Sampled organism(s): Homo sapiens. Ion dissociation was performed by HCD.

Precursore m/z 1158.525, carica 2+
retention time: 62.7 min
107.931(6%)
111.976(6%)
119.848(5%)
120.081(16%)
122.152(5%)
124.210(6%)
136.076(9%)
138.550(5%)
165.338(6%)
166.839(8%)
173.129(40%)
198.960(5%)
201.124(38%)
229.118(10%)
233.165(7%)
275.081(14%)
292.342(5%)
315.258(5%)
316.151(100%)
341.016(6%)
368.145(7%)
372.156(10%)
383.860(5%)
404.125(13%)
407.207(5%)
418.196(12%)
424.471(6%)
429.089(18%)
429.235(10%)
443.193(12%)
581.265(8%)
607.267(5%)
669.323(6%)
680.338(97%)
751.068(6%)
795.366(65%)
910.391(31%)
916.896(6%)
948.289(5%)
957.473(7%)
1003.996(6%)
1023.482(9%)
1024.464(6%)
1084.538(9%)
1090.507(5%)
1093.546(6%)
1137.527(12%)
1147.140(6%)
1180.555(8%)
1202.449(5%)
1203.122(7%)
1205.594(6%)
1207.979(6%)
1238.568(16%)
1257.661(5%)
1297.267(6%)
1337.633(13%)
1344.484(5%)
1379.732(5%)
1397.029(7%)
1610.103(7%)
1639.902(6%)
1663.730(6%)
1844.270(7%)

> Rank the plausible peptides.
SLDLFNC(cam)EVTNLN(deam)DYRENV (confidence 99%)

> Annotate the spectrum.
680.338	y5
795.366	y6
910.391	y7
1023.482	y8
1137.527	y9
1238.568	y10
1337.633	y11
669.323	y11 2+
201.124	b2
316.151	b3
429.235	b4
173.129	a2
229.118	int LD
275.081	int NC(cam)
404.125	int NC(cam)E
120.081	imm(F)
136.076	imm(Y)

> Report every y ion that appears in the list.
y5, y6, y7, y8, y9, y10 and y11.